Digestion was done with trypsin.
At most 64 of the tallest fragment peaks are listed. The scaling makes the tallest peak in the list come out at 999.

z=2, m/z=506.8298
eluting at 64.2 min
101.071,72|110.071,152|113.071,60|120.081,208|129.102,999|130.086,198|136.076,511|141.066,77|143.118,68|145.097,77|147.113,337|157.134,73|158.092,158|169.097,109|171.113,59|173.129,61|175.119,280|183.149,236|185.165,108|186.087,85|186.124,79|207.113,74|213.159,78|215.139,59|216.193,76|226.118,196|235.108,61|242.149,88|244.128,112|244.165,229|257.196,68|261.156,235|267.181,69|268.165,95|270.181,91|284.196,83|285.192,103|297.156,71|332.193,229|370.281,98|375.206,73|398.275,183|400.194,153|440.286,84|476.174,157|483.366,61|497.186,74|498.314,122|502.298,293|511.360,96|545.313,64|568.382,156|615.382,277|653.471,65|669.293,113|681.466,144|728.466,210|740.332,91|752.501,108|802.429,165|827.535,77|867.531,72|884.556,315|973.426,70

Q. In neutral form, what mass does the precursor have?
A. 1011.645 Da, i.e. (m/z − 1.00728) × 2.

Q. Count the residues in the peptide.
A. Number of residues: 10.

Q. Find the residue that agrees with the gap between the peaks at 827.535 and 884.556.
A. The interval measures 57.021 and matches glycine (G), residue mass 57.021.

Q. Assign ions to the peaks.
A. 129.102 [y1-H2O]; 130.086 [y1-NH3]; 147.113 [y1]; 169.097 [b2-NH3]; 186.124 [b2]; 242.149 [internal-GIA]; 244.128 [y2-NH3]; 257.196 [a3]; 261.156 [y2]; 267.181 [b3-H2O]; 268.165 [b3-NH3]; 270.181 [internal-GVI]; 284.196 [internal-ILG]; 285.192 [b3]; 332.193 [y3]; 370.281 [a4]; 398.275 [b4]; 483.366 [a5]; 498.314 [prec-NH3++]; 502.298 [y5]; 511.360 [b5]; 568.382 [b6]; 615.382 [y6]; 653.471 [a7]; 681.466 [b7]; 728.466 [y7]; 752.501 [b8]; 827.535 [y8]; 867.531 [y9-NH3]; 884.556 [y9]

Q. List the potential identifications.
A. {"KGVILGIANK": "99%"}

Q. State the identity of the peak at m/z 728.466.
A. The peak at m/z 728.466 comes from y7, that is, the last 7 residues (ILGIANK), charge 1+.